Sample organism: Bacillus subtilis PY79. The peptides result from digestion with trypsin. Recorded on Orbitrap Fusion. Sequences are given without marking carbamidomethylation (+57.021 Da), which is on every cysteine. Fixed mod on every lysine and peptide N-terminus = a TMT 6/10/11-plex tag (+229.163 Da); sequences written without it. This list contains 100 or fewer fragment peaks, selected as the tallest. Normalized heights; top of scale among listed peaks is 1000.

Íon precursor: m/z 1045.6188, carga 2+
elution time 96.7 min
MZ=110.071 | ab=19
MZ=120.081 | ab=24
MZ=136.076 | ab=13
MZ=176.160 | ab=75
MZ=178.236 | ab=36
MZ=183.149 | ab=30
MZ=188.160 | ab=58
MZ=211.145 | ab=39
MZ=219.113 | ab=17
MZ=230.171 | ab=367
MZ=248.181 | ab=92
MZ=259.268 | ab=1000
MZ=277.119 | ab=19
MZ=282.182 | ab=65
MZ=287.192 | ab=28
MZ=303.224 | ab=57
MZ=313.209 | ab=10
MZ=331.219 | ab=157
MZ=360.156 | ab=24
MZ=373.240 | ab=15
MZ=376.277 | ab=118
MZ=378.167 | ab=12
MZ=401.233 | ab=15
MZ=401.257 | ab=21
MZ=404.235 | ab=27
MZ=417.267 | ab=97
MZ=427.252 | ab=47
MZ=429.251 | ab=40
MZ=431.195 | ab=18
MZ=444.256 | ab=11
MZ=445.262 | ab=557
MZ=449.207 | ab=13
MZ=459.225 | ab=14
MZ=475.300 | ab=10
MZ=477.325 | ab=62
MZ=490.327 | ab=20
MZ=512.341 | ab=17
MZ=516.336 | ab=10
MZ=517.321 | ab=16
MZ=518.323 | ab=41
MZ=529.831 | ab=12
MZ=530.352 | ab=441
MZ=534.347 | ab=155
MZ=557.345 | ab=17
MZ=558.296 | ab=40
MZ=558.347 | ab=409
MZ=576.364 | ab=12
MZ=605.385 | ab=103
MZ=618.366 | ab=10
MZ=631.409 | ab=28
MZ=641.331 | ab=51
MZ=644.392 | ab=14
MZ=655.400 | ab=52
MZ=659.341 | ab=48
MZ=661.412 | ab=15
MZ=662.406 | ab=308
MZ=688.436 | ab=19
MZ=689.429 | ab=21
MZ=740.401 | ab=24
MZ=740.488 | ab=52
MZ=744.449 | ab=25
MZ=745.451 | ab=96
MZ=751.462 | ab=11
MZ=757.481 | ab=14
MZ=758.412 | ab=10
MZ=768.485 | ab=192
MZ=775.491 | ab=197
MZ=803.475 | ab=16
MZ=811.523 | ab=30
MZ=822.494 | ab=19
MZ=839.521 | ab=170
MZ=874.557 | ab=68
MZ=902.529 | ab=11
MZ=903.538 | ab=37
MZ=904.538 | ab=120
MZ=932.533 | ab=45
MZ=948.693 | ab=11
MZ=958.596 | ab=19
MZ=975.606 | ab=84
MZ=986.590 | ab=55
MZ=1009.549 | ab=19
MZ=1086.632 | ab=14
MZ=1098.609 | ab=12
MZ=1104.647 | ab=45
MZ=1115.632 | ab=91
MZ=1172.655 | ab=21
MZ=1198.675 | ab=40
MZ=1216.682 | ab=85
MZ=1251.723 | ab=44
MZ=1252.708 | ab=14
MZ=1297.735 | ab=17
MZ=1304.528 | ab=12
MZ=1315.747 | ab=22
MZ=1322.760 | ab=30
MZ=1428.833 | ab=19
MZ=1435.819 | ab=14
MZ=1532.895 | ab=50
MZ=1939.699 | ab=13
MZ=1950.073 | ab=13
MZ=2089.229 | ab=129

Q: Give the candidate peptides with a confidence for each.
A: {"TNLPLAFETVIGAGTK": "99%"}

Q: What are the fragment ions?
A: 445.262 -> b2, 530.352 -> a3, 558.347 -> b3, 230.171 -> cleaved tag, 662.406 -> y5, 775.491 -> y6, 768.485 -> b5, 839.521 -> b6, 331.219 -> b1, 534.347 -> y3, 376.277 -> y1, 605.385 -> y4, 417.267 -> a2, 1115.632 -> b8, 1216.682 -> b9, 975.606 -> y8, 874.557 -> y7, 282.182 -> int. PLA, 477.325 -> y2, 303.224 -> a1, 986.590 -> b7, 740.488 -> a5, 655.400 -> b4, 1532.895 -> y13, 659.341 -> int. PLAFET, 427.252 -> b2-H2O, 1104.647 -> y9, 1251.723 -> y10, 558.296 -> int. PLAFE, 429.251 -> int. PLAF, 1198.675 -> b9-H2O, 211.145 -> int. LP, 183.149 -> int. LP-CO, 1322.760 -> y11, 811.523 -> a6, 120.081 -> F immonium, 360.156 -> int. FET-H2O, 1315.747 -> b10, 958.596 -> a7, 277.119 -> int. FE, 822.494 -> b6-NH3, 1428.833 -> b11, 219.113 -> int. AF, 1297.735 -> b10-H2O, 517.321 -> y3-NH3, 644.392 -> y5-H2O, 757.481 -> y6-H2O, 1086.632 -> y9-H2O, 449.207 -> int. AFET, 1098.609 -> b8-NH3, 378.167 -> int. FET, 751.462 -> b5-NH3, 516.336 -> y3-H2O

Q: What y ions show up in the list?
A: y1, y2, y3, y4, y5, y6, y7, y8, y9, y10, y11 and y13.

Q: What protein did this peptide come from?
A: Uncharacterized protein YfkD (yfkD, O34579), residues 174 to 189.

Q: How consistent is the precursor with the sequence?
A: Calculated m/z: 1045.6167; error: +2.0 ppm.

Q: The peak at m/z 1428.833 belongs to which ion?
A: At m/z 1428.833: b11, corresponding to the first 11 residues (TNLPLAFETVI), charge 1+.